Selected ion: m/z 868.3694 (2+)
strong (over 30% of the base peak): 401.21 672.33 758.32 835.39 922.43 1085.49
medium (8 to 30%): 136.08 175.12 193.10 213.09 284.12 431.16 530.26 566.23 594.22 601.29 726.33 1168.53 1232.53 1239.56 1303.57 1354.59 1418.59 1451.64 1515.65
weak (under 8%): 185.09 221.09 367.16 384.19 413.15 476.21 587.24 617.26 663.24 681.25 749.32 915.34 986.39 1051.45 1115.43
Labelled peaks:
- y9, 1085.49
- y13^2+, 758.32
- y8, 922.43
- y3, 401.21
- y7, 835.39
- y6, 672.33
- int. PDAM(+15.99), 431.16
- int. PD, 213.09
- int. PDA, 284.12
- y13-64^2+, 726.33
- y5, 601.29
- y10, 1232.53
- a2, 193.10
- y10-64, 1168.53
- y11, 1303.57
- y4, 530.26
- y12, 1418.59
- y12-64, 1354.59
- y13, 1515.65
- y1, 175.12
- y13-64, 1451.64
- int. PDAM(+15.99)Y, 594.22
- immonium Y, 136.08
- y13-18^2+, 749.32
- y3-17, 384.19
- int. PDAM(+15.99)YS, 681.25
- int. PD-28, 185.09
- b2, 221.09
Top candidate: GYPDAM(+15.99)YSYAAEPER (near certain)
Theoretical neutral mass: 1734.7196 Da; Mass error: +2.7 ppm; Matched intensity: 91%; Bonds covered: 12 of 14; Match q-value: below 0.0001; Taxon: Sordaria macrospora; Neutral mass: 1734.724 Da

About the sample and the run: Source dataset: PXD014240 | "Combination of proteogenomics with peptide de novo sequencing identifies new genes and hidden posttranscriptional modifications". The sample analysed here came from Sordaria macrospora. The sample: strain: R19027 (wild type); genotype: wild type; genome: PRJNA391581; material: mycelium; time: 7 days; medium: BMM liquid medium; method: trypsin digestion, pH 8. Proteolytic enzyme: trypsin.